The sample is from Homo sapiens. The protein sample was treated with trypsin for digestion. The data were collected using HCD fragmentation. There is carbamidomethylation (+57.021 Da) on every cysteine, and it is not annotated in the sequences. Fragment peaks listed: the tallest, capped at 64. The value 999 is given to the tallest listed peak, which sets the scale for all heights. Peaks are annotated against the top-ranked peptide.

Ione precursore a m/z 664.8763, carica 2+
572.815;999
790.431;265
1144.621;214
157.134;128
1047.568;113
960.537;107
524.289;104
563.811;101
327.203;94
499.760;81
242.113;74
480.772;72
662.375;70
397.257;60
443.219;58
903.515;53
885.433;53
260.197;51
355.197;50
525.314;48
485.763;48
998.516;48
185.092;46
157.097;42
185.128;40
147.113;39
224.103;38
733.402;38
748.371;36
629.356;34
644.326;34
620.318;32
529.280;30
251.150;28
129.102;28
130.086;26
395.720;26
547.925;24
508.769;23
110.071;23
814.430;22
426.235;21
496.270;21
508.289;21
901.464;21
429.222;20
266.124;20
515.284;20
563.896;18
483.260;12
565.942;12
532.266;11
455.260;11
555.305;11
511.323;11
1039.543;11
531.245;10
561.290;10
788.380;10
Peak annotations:
110.071  H immonium
129.102  y1-H2O
130.086  y1-NH3
147.113  y1
157.097  internal PS-CO
157.134  a2
185.092  internal PS
185.128  b2
224.103  internal PSG-H2O
242.113  internal PSG
251.150  internal HL
260.197  y2
266.124  internal HQ
355.197  internal LPSG
395.720  y7^2+
397.257  y3
426.235  b5
480.772  y9^2+
508.289  y4-NH3
515.284  y10-H2O^2+
524.289  y10^2+
525.314  y4
563.811  y11-H2O^2+
572.815  y11^2+
629.356  y12^2+
662.375  y5
790.431  y7
903.515  y8
960.537  y9
1047.568  y10
1144.621  y11
Top hit: ALPSGIGAHQHLK
Reliability: 0.99
Mods: none | Error: +1.5 ppm | Residues the ladder does not order: G7-A8